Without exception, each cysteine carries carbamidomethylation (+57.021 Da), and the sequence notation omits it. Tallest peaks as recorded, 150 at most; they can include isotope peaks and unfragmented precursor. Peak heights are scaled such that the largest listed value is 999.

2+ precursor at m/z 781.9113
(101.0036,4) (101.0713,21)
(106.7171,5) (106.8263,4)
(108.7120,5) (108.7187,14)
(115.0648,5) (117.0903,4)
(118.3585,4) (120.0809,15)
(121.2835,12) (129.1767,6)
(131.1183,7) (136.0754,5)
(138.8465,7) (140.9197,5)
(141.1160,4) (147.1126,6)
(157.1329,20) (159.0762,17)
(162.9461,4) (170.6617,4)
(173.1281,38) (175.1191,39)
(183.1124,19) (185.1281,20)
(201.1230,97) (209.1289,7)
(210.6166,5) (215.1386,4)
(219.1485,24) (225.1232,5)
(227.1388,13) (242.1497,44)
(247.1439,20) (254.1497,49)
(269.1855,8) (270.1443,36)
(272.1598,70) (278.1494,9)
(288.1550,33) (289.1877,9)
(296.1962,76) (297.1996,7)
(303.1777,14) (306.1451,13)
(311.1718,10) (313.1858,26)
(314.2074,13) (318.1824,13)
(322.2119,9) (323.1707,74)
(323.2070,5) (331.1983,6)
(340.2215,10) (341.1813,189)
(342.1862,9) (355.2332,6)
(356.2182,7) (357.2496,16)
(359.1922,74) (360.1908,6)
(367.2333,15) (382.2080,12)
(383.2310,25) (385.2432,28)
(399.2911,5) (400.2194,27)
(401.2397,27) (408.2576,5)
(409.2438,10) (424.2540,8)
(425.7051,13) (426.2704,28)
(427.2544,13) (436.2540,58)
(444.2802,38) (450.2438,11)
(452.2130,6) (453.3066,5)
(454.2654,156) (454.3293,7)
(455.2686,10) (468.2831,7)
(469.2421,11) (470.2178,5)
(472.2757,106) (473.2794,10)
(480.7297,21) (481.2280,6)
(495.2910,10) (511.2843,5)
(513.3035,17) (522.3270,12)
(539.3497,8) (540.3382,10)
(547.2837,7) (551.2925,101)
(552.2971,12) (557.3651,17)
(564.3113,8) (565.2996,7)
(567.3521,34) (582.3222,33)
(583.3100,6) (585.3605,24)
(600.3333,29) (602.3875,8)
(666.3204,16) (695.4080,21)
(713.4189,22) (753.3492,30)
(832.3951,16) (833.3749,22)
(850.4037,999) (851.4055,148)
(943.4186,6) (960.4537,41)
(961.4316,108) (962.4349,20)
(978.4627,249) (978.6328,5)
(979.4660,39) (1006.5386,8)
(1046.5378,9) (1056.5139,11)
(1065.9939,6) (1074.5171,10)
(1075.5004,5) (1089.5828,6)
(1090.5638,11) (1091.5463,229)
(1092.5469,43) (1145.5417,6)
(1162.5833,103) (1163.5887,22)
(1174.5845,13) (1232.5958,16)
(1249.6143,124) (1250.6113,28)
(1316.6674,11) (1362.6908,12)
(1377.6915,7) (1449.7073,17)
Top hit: ISLSALQPSDTFQR
Estimated probability: 99%
Modifications: none; Formula: C68H111N19O23; Calculated monoisotopic mass: 1561.8100 Da; Matched intensity: 78%; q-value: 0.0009; From protein: Glycine cleavage system P protein (AXG93_1062s1130, A0A176W5Y8); Residues: 72-85; Peptide ends: one end was not made by the enzyme; Order not fixed by the main ion series: I1-S2
Fragment annotation:
- 175.1191: y1
- 303.1777: y2
- 450.2438: y3
- 551.2925: y4
- 666.3204: y5
- 753.3492: y6
- 850.4037: y7
- 425.7051: y7(2+)
- 978.4627: y8
- 1091.5463: y9
- 1162.5833: y10
- 1249.6143: y11
- 1362.6908: y12
- 201.1230: b2
- 314.2074: b3
- 401.2397: b4
- 472.2757: b5
- 585.3605: b6
- 713.4189: b7
- 832.3951: y7-H2O
- 833.3749: y7-NH3
- 960.4537: y8-H2O
- 961.4316: y8-NH3
- 480.7297: y8-H2O(2+)
- 1074.5171: y9-NH3
- 1232.5958: y11-NH3
- 183.1124: b2-H2O
- 296.1962: b3-H2O
- 383.2310: b4-H2O
- 454.2654: b5-H2O
- 567.3521: b6-H2O
- 695.4080: b7-H2O
- 173.1281: a2
- 444.2802: a5
- 557.3651: a6
- 157.1329: internal AL-CO
- 159.0762: internal SA
- 185.1281: internal AL
- 242.1497: internal LQ
- 254.1497: internal LSA-H2O
- 270.1443: internal SLS-H2O
- 272.1598: internal LSA
- 288.1550: internal SLS
- 313.1858: internal ALQ
- 359.1922: internal SLSA
- 385.2432: internal LSAL
- 400.2194: internal SALQ
- 101.0713: immonium Q
- 120.0809: immonium F
- 297.1996: b3-H2O isotope
- 455.2686: b5-H2O isotope
- 473.2794: b5 isotope
- 481.2280: y8-H2O(2+) isotope
- 552.2971: y4 isotope
- 851.4055: y7 isotope
- 962.4349: y8-NH3 isotope
- 979.4660: y8 isotope
- 1092.5469: y9 isotope
- 1163.5887: y10 isotope
- 1250.6113: y11 isotope

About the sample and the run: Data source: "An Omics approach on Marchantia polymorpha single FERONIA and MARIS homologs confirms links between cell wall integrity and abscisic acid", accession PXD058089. Organism: Marchantia polymorpha. Sample conditions: run type: fraction series; material: thallus with rhizoids; pooled conditions: Tak-1, Tak-2, Mpfer-1, Mpmri-1; extract: strong cation exchange fractionation; fraction: SCX fraction 5. Digestion enzyme: trypsin. Run on Q Exactive Plus, fragmented with HCD.